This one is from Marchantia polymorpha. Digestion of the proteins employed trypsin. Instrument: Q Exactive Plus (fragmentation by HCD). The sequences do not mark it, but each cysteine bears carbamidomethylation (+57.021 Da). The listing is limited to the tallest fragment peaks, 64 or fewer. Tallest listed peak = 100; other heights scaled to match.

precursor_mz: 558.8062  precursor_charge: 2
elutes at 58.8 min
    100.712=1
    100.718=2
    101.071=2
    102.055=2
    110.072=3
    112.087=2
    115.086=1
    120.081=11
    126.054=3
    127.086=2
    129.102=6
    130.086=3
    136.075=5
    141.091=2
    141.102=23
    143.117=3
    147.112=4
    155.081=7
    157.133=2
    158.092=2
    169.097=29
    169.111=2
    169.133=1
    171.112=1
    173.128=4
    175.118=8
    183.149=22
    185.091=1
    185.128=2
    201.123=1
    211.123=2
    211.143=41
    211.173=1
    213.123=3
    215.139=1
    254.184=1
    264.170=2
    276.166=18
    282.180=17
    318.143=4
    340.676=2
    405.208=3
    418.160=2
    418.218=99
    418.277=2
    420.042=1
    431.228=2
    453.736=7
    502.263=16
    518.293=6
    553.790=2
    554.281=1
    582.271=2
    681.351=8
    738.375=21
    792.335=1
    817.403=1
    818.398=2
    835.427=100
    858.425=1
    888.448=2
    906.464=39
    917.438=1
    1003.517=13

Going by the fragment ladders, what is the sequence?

From precursor m/z 558.8062 and charge 2+, the neutral mass comes to 1115.598 Da.

Beginning at water plus a proton (19.018), read the y ions from the C-terminus:
y1 175.118: +156.100 = R
y2 276.166: +101.048 = T
y3 405.208: +129.042 = E
y4 518.293: +113.085 = L/I
y5 681.351: +163.058 = Y
y6 738.375: +57.024 = G
y7 835.427: +97.052 = P
y8 906.464: +71.037 = A
y9 1003.517: +97.053 = P
Interval from the last y ion to the full peptide (MH+): 113.09 = L/I

The b series is read from the N-terminus and starts from a proton (1.007):
b2 211.143: +210.136 = possibly L/I + P (order not shown)
b3 282.180: +71.037 = A

The spectrum matches LPAPGYLETR, whose calculated mass is 1115.598 Da. These steps cannot tell L from I.

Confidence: secure, 99%
Marked peaks: 175.118 (y1), 276.166 (y2), 405.208 (y3), 518.293 (y4), 681.351 (y5), 738.375 (y6), 835.427 (y7), 418.218 (y7 2+), 906.464 (y8), 453.736 (y8 2+), 1003.517 (y9), 502.263 (y9 2+), 211.143 (b2), 282.180 (b3), 158.092 (y1-NH3), 818.398 (y7-NH3), 888.448 (y8-H2O), 264.170 (b3-H2O), 183.149 (a2), 254.184 (a3), 127.086 (int PG-CO), 141.102 (int PA-CO), 155.081 (int PG), 169.097 (int PA), 318.143 (int PGY), 431.228 (int PGYL), 102.055 (immonium E), 112.087 (immonium R-NH3), 136.075 (immonium Y)